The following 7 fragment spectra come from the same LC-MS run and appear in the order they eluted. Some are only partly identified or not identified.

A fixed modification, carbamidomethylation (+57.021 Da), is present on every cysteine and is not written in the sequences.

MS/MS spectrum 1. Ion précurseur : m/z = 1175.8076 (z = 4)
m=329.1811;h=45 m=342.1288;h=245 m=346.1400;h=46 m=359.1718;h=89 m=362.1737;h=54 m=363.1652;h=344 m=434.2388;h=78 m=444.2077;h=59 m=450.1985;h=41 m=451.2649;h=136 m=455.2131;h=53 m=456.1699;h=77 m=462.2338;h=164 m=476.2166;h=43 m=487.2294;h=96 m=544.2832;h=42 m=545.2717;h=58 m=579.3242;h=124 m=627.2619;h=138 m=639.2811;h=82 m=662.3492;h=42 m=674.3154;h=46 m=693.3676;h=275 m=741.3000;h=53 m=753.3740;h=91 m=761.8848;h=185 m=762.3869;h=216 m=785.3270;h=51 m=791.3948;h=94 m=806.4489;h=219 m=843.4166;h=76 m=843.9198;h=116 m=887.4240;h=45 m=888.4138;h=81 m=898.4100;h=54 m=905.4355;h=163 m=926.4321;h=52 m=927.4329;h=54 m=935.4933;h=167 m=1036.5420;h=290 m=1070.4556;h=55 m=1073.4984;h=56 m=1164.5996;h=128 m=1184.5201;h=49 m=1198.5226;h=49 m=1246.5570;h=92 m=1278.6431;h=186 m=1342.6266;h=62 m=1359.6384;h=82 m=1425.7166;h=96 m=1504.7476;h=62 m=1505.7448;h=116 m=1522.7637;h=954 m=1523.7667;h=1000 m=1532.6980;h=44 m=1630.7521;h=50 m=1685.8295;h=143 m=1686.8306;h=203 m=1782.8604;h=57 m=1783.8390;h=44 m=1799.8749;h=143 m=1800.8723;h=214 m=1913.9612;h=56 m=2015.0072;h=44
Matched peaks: {"int. TLN": 329.18, "int. PED": 342.13, "b(3)-NH3+": 346.14, "int. PFN": 359.17, "int. IM[+15.9949]T": 362.17, "b(3)+": 363.17, "y(3)-NH3+": 434.24, "int. SLEN": 444.21, "int. QFSS": 450.20, "y(3)+": 451.26, "int. PEDI": 455.21, "int. NPED": 456.17, "b(4)+": 462.23, "int. M[+15.9949]TLN": 476.22, "int. PFNQ": 487.23, "y(4)+": 579.32, "int. PEDIGD": 627.26, "b(6)+": 662.35, "y(5)+": 693.37, "y(12)-NH3++": 753.37, "y(12)++": 761.88, "y(12)++ isotope": 762.39, "b(7)+": 791.39, "y(6)+": 806.45, "y(13)++": 843.42, "y(13)++ isotope": 843.92, "b(8)-H2O+": 887.42, "b(8)-NH3+": 888.41, "b(8)+": 905.44, "y(7)+": 935.49, "y(8)+": 1036.54, "y(9)+": 1164.60, "b(11)+": 1246.56, "y(10)+": 1278.64, "b(12)-NH3+": 1342.63, "b(12)+": 1359.64, "y(11)+": 1425.72, "y(12)-H2O+": 1504.75, "y(12)-NH3+": 1505.74, "y(12)+": 1522.76, "y(12)+ isotope": 1523.77, "b(15)+": 1630.75, "y(13)+": 1685.83, "y(13)+ isotope": 1686.83, "y(30)++": 1783.84, "y(14)+": 1799.87, "y(14)+ isotope": 1800.87}
Interpretation: YQAVSLENPEDIGDVSEQQFSSIM[+15.9949]TLNYPFNQTELNQYLR via the M+3 peak
ID confidence: 90%
Other candidates: none

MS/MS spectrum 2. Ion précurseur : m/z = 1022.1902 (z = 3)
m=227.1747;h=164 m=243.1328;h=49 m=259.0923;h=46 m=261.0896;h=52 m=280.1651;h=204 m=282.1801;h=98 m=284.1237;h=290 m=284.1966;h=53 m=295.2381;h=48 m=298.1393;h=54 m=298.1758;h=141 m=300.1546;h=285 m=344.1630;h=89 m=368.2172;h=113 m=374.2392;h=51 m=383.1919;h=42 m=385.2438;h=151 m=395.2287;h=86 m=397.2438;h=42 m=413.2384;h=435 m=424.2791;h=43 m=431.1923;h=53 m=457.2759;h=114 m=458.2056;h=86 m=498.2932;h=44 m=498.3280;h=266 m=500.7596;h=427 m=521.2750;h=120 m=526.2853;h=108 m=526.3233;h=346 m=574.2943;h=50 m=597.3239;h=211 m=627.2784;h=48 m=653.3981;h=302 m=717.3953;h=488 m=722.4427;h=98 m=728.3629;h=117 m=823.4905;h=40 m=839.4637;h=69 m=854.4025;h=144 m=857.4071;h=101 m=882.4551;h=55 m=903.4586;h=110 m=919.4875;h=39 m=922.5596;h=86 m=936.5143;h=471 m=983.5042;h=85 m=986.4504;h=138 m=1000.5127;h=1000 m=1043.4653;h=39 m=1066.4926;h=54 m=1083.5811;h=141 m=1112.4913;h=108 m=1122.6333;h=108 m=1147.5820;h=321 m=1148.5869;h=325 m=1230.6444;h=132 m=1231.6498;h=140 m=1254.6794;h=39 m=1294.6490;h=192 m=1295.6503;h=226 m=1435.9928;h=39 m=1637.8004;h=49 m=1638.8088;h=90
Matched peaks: {"b(2)+": 227.17, "int. LE": 243.13, "int. EE": 259.09, "int. ME": 261.09, "int. PVT-H2O": 280.17, "int. PGE": 284.12, "int. PVT": 298.18, "int. LEG": 300.15, "int. PVM[+15.9949]": 344.16, "y(3)+": 374.24, "int. GEPV": 383.19, "a(4)+": 385.24, "b(4)-H2O+": 395.23, "int. PVTV": 397.24, "b(4)+": 413.24, "int. VEAM": 431.19, "y(4)-CH4SO+": 457.28, "int. PVM[+15.9949]N": 458.21, "a(5)+": 498.33, "y(9)++": 500.76, "y(4)+": 521.28, "int. PVTVE": 526.29, "b(5)+": 526.32, "y(10)++": 574.29, "int. PVTVEA": 597.32, "int. PGEPVM[+15.9949]": 627.28, "y(6)-CH4SO+": 653.40, "y(6)+": 717.40, "b(7)+": 722.44, "b(8)+": 823.49, "y(8)-CH4SO+": 839.46, "y(8)+": 903.46, "b(9)+": 922.56, "y(9)-CH4SO+": 936.51, "y(9)+": 1000.51, "y(10)-CH4SO+": 1083.58, "b(11)+": 1122.63, "y(10)+": 1147.58, "y(10)+ isotope": 1148.59, "y(11)-CH4SO+": 1230.64, "y(11)-CH4SO+ isotope": 1231.65, "y(11)+": 1294.65, "y(11)+ isotope": 1295.65, "b(16)-H2O+": 1637.80, "b(16)-H2O+ isotope": 1638.81}
Interpretation: LLEGLPVTVEAMEEGSLFFPGEPVM[+15.9949]NIK via the M+2 peak
ID confidence: 98%
Other candidates: none

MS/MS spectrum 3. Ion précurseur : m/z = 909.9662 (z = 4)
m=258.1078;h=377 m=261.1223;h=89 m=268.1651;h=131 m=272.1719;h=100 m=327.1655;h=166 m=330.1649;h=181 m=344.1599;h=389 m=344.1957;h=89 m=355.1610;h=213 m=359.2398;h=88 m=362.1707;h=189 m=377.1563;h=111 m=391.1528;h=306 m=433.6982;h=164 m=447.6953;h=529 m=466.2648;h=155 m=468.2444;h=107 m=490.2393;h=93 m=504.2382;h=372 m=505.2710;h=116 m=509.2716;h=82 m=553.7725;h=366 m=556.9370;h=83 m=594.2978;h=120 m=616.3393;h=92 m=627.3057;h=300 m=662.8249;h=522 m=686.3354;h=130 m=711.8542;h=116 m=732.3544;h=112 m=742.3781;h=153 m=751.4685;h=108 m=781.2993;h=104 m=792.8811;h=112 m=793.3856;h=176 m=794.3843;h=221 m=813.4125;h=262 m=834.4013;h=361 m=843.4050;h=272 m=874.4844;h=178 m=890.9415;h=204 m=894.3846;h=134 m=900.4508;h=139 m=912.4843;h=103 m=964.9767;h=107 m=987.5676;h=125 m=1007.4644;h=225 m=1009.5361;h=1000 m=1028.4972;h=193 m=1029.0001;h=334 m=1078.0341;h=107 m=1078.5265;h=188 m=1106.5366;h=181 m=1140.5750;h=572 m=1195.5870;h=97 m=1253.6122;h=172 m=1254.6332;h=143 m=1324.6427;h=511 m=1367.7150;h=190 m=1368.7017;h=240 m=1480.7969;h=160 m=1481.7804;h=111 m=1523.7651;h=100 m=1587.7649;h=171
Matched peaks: {"int. QE": 258.11, "int. PY": 261.12, "int. PVA": 268.17, "int. PYT-H2O": 344.16, "int. PYT": 362.17, "b(8)++": 391.15, "b(9)++": 447.70, "y(4)+": 466.26, "b(10)++": 504.24, "y(9)++": 505.27, "b(11)++": 553.77, "b(12)++": 627.31, "b(13)++": 662.82, "int. PYTIQE": 732.35, "y(6)+": 742.38, "b(8)+": 781.30, "b(15)++": 792.88, "b(15)++ isotope": 793.39, "y(7)+": 813.41, "b(16)-H2O++": 834.40, "b(16)++": 843.41, "b(17)-H2O++": 890.94, "b(9)+": 894.38, "y(8)+": 912.48, "b(10)+": 1007.46, "y(9)+": 1009.54, "b(19)++": 1028.50, "b(19)++ isotope": 1029.00, "b(20)++": 1078.03, "b(20)++ isotope": 1078.53, "b(11)+": 1106.54, "y(10)+": 1140.58, "b(12)+": 1253.61, "b(13)+": 1324.64, "y(12)+": 1367.72, "y(13)+": 1480.80}
Interpretation: GGGHGDYHLIVFAPYTIQEVINIMPVAFETAFK via the M+2 peak
ID confidence: 85%
Other candidates: GGGHGDYHLIVFAPYTIQEVIN[+0.9840]IMPVAFETAFK via the M+1 peak, probability 10%

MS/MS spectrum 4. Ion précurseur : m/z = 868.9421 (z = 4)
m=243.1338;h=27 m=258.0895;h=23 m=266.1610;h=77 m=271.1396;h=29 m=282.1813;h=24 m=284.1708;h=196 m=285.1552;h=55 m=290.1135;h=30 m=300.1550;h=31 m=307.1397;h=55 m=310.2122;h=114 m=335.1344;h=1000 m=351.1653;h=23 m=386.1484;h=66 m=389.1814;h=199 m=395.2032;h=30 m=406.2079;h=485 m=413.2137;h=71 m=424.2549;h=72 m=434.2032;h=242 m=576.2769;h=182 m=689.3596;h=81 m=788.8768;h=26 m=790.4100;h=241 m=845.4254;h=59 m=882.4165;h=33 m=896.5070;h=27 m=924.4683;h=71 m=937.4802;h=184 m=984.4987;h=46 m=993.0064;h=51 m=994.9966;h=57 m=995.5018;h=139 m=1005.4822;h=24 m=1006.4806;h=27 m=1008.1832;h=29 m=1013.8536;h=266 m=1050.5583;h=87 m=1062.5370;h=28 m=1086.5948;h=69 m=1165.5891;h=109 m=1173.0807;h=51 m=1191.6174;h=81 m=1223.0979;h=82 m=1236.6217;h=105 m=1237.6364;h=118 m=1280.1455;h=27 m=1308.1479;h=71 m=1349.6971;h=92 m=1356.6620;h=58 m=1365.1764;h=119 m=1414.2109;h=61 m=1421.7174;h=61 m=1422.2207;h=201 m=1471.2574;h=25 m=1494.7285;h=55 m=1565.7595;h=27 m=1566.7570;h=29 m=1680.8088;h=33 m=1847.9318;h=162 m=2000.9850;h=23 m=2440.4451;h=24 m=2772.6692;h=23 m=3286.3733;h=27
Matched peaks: {"int. PC": 258.09, "y(2)-H2O+": 266.16, "int. GNV": 271.14, "y(2)+": 284.17, "int. ING": 285.16, "int. LAD": 300.16, "a(3)+": 307.14, "int. PVI": 310.21, "b(3)+": 335.13, "int. PCQ": 386.15, "y(3)-H2O+": 395.20, "a(4)+": 406.21, "y(3)+": 413.21, "int. PVIN": 424.25, "b(4)+": 434.20, "y(4)+": 576.28, "y(5)+": 689.36, "y(6)+": 790.41, "y(15)++": 924.47, "y(7)+": 937.48, "y(16)++": 993.01, "b(18)++": 1005.48, "y(8)+": 1050.56, "y(9)+": 1165.59, "y(20)++": 1223.10, "y(10)+": 1236.62, "y(22)++": 1308.15, "y(11)+": 1349.70, "y(23)-NH3++": 1356.66, "y(23)++": 1365.18, "y(24)++": 1421.72, "y(24)++ isotope": 1422.22, "y(25)++": 1471.26, "y(15)+": 1847.93}
Interpretation: YGNVPVINGLTDLMHPCQILADLFTIYEHK via the M+1 peak
ID confidence: 99%
Other candidates: none

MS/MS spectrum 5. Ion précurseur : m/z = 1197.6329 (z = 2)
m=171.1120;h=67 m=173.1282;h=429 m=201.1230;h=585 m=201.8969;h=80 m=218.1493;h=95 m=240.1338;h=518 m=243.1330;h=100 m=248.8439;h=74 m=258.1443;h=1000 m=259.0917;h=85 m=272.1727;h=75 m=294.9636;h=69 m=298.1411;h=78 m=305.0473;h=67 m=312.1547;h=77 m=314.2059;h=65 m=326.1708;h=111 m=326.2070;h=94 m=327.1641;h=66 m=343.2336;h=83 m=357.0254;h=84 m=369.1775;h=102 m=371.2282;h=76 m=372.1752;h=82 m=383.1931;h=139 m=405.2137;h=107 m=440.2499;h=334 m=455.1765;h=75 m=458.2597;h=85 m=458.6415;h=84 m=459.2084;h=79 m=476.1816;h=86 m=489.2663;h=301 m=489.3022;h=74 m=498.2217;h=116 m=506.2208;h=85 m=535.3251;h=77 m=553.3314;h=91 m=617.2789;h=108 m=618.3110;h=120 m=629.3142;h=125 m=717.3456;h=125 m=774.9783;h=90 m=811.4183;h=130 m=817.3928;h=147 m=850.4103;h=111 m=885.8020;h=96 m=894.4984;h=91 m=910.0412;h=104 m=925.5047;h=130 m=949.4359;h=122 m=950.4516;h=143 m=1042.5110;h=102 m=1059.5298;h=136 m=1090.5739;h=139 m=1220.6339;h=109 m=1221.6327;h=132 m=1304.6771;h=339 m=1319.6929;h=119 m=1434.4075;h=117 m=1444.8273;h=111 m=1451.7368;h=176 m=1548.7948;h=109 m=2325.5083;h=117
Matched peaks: {"int. LG": 171.11, "a(2)+": 173.13, "b(2)+": 201.12, "b(3)-H2O+": 240.13, "int. LE": 243.13, "b(3)+": 258.14, "int. EE": 259.09, "int. LSL": 314.21, "a(4)+": 343.23, "b(4)+": 371.23, "int. LEE": 372.18, "b(5)-H2O+": 440.25, "b(5)+": 458.26, "int. SLEE": 459.21, "y(4)+": 489.27, "b(6)-H2O+": 553.33, "y(5)+": 618.31, "b(8)-H2O+": 811.42, "y(12)+": 1451.74}
Interpretation: SLGLSLEEIFLQ[+0.9840]LTTEEKEVN via the M+1 peak
ID confidence: 65%
Other candidates: SLGLSLEEIFLQLTTEEKEVN via the M+2 peak, probability 20%

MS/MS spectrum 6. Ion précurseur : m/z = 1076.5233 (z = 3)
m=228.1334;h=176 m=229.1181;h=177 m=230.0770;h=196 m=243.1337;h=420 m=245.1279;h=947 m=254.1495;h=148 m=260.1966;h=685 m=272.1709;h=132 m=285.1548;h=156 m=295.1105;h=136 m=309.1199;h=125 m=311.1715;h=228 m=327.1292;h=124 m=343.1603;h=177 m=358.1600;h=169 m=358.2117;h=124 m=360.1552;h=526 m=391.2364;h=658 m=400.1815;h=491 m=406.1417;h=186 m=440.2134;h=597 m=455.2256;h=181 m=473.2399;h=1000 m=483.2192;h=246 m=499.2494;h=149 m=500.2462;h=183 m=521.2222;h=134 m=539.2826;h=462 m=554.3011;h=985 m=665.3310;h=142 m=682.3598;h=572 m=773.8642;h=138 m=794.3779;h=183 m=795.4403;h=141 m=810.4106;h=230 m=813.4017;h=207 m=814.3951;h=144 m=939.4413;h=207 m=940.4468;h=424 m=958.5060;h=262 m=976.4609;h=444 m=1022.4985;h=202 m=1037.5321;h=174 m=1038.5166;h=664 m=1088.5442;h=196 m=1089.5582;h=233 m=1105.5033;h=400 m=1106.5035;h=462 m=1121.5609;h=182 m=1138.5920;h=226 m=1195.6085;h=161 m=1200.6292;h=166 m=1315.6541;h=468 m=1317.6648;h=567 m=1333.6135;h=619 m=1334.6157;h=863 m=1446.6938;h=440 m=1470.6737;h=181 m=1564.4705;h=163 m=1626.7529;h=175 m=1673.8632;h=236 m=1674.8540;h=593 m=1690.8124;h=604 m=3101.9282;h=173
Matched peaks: {"b(3)-H2O+": 254.15, "y(2)+": 260.20, "int. PNV": 311.17, "int. NVE": 343.16, "int. DLE": 358.16, "int. PFI": 358.21, "int. DPF": 360.16, "y(3)+": 391.24, "int. PNVE": 440.21, "int. DPFI": 473.24, "b(5)-NH3+": 483.22, "b(5)+": 500.25, "int. DLEY": 521.22, "int. PNVEV": 539.28, "y(4)+": 554.30, "y(5)-NH3+": 665.33, "y(5)+": 682.36, "b(8)+": 810.41, "y(6)+": 813.40, "b(9)+": 939.44, "y(7)+": 976.46, "b(10)+": 1038.52, "y(8)+": 1105.50, "y(8)+ isotope": 1106.50, "y(10)+": 1333.61, "y(10)+ isotope": 1334.62, "y(11)+": 1446.69, "y(13)+": 1690.81}
Interpretation: ASLNNPNVEVVGIN[+0.9840]DPFIDLEYMQYMLK
ID confidence: 50%
Other candidates: ASLNNPNVEVVGINDPFIDLEYMQYMLK via the M+1 peak, probability 15%

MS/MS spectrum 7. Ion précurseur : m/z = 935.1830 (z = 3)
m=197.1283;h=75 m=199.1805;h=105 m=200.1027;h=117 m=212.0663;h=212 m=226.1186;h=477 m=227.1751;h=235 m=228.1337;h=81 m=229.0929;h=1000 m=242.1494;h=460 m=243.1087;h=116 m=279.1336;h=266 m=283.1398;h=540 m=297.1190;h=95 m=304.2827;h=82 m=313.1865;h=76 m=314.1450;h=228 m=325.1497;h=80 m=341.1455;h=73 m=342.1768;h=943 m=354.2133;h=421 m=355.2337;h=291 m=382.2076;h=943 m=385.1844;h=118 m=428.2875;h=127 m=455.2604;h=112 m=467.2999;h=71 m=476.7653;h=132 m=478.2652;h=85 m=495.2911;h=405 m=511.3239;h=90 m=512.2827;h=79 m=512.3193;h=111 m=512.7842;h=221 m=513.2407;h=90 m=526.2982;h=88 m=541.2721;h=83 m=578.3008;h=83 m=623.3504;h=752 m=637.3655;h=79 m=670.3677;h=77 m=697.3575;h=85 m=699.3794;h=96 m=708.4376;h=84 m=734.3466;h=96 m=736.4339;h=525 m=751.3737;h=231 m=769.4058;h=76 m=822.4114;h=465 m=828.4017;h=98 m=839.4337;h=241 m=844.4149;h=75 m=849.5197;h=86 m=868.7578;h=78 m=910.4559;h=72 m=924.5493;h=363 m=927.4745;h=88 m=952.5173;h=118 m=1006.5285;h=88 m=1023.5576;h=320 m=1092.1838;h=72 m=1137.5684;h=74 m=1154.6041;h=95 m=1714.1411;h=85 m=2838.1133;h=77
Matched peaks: {"b(2)-NH3+": 212.07, "b(2)+": 229.09, "int. PQG": 283.14, "int. LAQ": 313.19, "int. NQA": 314.15, "b(3)-NH3+": 325.15, "b(3)+": 342.18, "int. LQL": 355.23, "int. VPQG": 382.21, "int. NQAA": 385.18, "b(4)+": 455.26, "int. PQGVL": 495.29, "int. PQGVLQ": 623.35, "b(6)+": 697.36, "b(7)-NH3+": 751.37, "b(8)-NH3+": 822.41, "b(8)+": 839.43, "y(9)+": 924.55, "b(9)+": 952.52, "b(10)-NH3+": 1006.53, "b(10)+": 1023.56, "b(11)-NH3+": 1137.57, "b(11)+": 1154.60}
Interpretation: NNILNQAAIAMLAQANQVPQGVLQLLG via the M+1 peak
ID confidence: 85%
Other candidates: none

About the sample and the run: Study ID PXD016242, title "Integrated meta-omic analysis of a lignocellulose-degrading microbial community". Sample details: organism: SEM1b microbial consortium (Ruminiclostridium thermocellum, Coprothermobacter proteolyticus, Methanothermobacter thermautotrophicus and others); material: cells from culture; medium: spruce cellulose medium; time: 13 h. The protease used was trypsin. Setup: Q Exactive, HCD.